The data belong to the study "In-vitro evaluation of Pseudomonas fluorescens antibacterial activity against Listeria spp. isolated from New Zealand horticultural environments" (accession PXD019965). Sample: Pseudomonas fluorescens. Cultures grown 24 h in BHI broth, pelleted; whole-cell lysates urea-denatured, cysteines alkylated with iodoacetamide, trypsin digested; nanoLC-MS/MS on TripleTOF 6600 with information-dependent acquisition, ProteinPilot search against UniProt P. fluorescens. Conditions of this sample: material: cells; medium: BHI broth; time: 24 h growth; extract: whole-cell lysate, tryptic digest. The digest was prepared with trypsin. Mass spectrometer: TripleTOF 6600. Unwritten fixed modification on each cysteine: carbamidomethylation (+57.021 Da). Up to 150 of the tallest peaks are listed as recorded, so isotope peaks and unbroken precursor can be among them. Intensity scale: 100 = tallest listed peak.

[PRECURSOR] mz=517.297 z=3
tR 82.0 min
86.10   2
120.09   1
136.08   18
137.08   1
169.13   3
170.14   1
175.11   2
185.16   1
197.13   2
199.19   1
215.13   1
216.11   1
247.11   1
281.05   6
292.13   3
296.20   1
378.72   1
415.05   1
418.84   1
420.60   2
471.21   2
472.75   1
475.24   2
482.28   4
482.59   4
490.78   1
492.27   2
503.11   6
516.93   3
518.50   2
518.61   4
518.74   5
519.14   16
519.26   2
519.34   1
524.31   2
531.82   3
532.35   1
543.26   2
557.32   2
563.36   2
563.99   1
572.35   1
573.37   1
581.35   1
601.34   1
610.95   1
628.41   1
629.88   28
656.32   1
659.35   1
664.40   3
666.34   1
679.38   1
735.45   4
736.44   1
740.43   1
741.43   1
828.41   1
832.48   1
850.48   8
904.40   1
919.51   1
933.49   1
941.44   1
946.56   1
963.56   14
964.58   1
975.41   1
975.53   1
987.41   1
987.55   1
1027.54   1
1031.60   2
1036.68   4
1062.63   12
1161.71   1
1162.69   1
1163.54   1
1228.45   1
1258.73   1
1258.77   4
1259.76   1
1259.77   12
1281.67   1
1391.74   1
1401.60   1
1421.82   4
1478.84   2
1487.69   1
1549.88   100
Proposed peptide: AGYPVVLDATFLKR
Match confidence: 0.99
Modifications: none
Elemental formula: C73H116N18O19
Theoretical neutral mass: 1548.8664 Da
Cleavages seen: 9 of 13
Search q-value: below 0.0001
Precursor neutral mass: 1548.869 Da
Peak annotations:
ion	m/z
y4	563.36
y6	735.45
y7	850.48
y8	963.56
y8++	482.28
y9	1062.63
y9++	531.82
y10	1161.71
y10++	581.35
y11	1258.77
y11++	629.88
y12	1421.82
y13	1478.84
b3	292.13
y7-H2O	832.48
y10-H2O++	572.35
b13-H2O++	679.38
p	1549.88
int PVVLD	524.31
immonium L/I	86.10
immonium Y	136.08
immonium Y 13C	137.08